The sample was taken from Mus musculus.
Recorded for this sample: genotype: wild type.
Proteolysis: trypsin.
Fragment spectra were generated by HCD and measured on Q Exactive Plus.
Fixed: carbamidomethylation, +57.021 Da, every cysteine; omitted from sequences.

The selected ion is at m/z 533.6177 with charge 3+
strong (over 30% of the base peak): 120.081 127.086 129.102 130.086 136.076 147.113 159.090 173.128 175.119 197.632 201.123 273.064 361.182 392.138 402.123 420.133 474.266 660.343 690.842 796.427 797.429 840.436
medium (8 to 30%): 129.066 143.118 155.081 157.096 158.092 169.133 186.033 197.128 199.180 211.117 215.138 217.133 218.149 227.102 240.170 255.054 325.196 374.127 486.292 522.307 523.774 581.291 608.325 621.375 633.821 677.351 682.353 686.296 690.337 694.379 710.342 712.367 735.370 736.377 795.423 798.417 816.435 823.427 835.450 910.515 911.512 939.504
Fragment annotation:
136.076  imm. Y
175.119  y1
660.343  y5
159.090  imm. W
361.182  y3
474.266  y4
840.436  b8
816.435  y7
211.117  b2-NH3
911.512  a9
939.504  b9
158.092  y1-NH3
677.351  y12-H2O++
325.196  b3
798.417  y7-H2O
Peptide candidates: {"ARPPPYTGVWLGER": 0.99}
Mods: none | Monoisotopic mass: 1597.8365 Da | Error: -3.3 ppm | Explained intensity: 29% | Backbone bonds with an ion: 7 of 13 | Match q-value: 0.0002 | Organism: Mus musculus | Order taken from the database: A1-P3, P4-T7, G12-E13